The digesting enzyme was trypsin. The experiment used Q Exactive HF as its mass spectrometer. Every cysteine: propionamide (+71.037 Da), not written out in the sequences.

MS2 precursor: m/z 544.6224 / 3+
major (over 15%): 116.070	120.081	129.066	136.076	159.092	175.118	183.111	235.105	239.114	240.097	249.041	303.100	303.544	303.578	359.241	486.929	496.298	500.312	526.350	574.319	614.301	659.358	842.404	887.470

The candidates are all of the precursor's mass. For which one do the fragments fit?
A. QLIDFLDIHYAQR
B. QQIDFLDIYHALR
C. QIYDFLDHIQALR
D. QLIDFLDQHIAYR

(B)

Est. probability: 99%
Explained peaks: 120.081 imm. F; 136.076 imm. Y; 175.118 y1; 239.114 b2-18; 240.097 b2-17; 359.241 y3; 496.298 y4; 574.319 y9(2+); 659.358 y5; 842.404 b7-18; 887.470 y7